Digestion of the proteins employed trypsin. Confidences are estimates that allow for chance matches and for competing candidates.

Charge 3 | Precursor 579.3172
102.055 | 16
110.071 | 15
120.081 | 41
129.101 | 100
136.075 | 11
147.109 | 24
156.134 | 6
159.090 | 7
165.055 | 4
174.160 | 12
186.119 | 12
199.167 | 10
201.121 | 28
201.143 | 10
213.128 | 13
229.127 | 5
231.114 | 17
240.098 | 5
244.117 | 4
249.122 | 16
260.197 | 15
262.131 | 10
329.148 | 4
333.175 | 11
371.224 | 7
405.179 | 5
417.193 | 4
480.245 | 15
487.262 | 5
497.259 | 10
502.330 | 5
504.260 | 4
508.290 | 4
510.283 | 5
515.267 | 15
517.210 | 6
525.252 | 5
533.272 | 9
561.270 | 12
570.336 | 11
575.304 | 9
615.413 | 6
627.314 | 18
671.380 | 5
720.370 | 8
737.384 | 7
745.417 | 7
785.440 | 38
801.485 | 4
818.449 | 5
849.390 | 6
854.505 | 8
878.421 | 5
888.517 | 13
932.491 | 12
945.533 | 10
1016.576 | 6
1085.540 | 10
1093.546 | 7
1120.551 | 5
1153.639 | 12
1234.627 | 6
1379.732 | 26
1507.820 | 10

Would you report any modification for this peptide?
No, there is none to report.

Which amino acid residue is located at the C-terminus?
Lysine [K].

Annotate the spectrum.
y1-H2O	129.101
a2	201.121
y11	1379.732
imm E	102.055
imm H	110.071
y2	260.197
y7	888.517
b9^2	561.270
y9	1153.639
y3-H2O^2	186.119
y12	1507.820
b6	720.370
y3-H2O	371.224
y12-H2O^2	745.417
imm W	159.090
b10	1234.627
y5	615.413
y8	1016.576
y4	502.330
y6	801.485

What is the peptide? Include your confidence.
* DLKPEHQSWLIELK 99%